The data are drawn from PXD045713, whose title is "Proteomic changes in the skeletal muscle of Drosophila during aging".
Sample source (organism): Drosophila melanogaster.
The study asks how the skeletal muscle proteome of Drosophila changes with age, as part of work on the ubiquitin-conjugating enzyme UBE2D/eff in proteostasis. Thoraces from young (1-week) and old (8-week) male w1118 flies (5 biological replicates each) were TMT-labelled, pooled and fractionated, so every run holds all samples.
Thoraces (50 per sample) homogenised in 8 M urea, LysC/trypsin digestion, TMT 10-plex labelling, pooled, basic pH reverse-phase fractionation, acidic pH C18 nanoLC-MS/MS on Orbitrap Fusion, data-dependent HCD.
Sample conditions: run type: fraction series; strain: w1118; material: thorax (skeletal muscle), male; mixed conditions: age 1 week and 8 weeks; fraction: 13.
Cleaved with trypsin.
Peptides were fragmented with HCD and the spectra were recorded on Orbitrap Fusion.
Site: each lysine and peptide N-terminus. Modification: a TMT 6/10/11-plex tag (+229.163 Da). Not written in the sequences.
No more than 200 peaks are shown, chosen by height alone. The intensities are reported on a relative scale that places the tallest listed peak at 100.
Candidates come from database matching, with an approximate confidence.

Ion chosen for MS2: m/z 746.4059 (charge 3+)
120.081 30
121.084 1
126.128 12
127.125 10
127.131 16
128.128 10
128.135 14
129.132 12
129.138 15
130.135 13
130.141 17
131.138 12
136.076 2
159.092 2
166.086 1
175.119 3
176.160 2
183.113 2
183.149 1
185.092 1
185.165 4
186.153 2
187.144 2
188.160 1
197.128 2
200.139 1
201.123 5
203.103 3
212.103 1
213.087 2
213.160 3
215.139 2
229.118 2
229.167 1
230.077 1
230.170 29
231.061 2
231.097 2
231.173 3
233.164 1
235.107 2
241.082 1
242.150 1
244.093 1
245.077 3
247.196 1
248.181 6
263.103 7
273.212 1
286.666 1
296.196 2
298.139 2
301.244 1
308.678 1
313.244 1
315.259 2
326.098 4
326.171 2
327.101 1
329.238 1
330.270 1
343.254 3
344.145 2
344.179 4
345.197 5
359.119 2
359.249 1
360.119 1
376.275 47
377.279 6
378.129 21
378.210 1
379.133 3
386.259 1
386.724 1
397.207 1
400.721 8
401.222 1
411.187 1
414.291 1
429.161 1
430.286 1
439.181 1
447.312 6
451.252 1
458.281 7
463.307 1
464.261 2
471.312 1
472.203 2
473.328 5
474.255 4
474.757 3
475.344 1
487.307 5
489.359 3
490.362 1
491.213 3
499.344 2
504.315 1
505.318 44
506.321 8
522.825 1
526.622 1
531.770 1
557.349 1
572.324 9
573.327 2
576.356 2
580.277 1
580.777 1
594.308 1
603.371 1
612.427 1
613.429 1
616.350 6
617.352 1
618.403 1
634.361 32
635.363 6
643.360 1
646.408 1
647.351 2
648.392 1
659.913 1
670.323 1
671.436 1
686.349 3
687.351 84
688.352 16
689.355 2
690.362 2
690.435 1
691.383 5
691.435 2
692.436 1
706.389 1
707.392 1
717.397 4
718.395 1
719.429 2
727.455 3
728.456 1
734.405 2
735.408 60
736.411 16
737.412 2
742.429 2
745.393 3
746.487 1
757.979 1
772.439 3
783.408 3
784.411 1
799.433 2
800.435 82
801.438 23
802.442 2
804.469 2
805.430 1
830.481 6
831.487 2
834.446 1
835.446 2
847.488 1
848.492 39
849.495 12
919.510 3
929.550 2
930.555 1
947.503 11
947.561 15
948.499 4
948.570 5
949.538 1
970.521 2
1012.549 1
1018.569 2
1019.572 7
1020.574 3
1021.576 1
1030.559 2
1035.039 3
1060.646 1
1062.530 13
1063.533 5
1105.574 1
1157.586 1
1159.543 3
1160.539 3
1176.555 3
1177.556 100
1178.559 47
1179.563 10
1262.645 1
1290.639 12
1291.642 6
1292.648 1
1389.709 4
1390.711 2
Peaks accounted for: 120.081 -> imm F, 121.084 -> imm F 13C, 126.128 -> tag reporter, 127.125 -> tag reporter, 127.131 -> tag reporter, 128.128 -> tag reporter, 128.135 -> tag reporter, 129.132 -> tag reporter, 129.138 -> tag reporter, 130.135 -> tag reporter, 130.141 -> tag reporter, 131.138 -> tag reporter, 185.165 -> IV-CO internal, 187.144 -> LT-CO internal, 197.128 -> LT-H2O internal, 201.123 -> DL-CO internal, 203.103 -> TE-CO internal, 213.087 -> TE-H2O internal, 213.160 -> IV internal, 215.139 -> LT internal, 229.118 -> DL internal, 230.077 -> ND internal, 230.170 -> intact tag, 231.061 -> DD internal, 231.097 -> TE internal, 231.173 -> intact tag 13C, 235.107 -> FD-CO internal, 263.103 -> FD internal, 308.678 -> y3-H2O(2+), 326.171 -> LTE-H2O internal, 344.145 -> DDI internal, 344.179 -> LTE internal, 345.197 -> b1, 359.249 -> y1-NH3, 376.275 -> y1, 377.279 -> y1 13C, 378.129 -> FDD internal, 379.133 -> FDD internal 13C, 430.286 -> a2, 458.281 -> b2, 487.307 -> y2-H2O, 491.213 -> DLFD internal, 505.318 -> y2, 506.321 -> y2 13C, 572.324 -> b3, 573.327 -> b3 13C, 616.350 -> y3-H2O, 617.352 -> y3-H2O 13C, 634.361 -> y3, 635.363 -> y3 13C, 670.323 -> b4-NH3, 687.351 -> b4, 688.352 -> b4 13C, 689.355 -> b4 13C2, 690.362 -> b4 13C3, 717.397 -> y4-H2O, 718.395 -> y4-H2O 13C, 735.408 -> y4, 736.411 -> y4 13C, 737.412 -> y4 13C2, 772.439 -> a5, 783.408 -> b5-NH3, 784.411 -> b5-NH3 13C, 800.435 -> b5, 801.438 -> b5 13C, 802.442 -> b5 13C2, 830.481 -> y5-H2O, 831.487 -> y5-H2O 13C, 848.492 -> y5, 849.495 -> y5 13C, 919.510 -> a6, 929.550 -> y6-H2O, 930.555 -> y6-H2O 13C, 947.503 -> b6, 947.561 -> y6, 948.499 -> b6 13C, 948.570 -> y6 13C, 1060.646 -> y7, 1062.530 -> b7, 1063.533 -> b7 13C, 1159.543 -> b8-H2O, 1160.539 -> b8-NH3, 1177.556 -> b8, 1178.559 -> b8 13C, 1179.563 -> b8 13C2, 1262.645 -> a9, 1290.639 -> b9, 1291.642 -> b9 13C, 1292.648 -> b9 13C2, 1389.709 -> b10, 1390.711 -> b10 13C
Possible peptides: {"DINDLFDDIVLTEEK": 0.99}
Elemental formula: C94[13C]8H163N19[15N]2O34 | Intensity explained: 85% | Backbone bonds with an ion: 14 of 14 | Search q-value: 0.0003 | Source protein: GEO13458p1 (CG33154, A1Z8U7) | Protein positions: 7-21 | Stretches of unproven order: none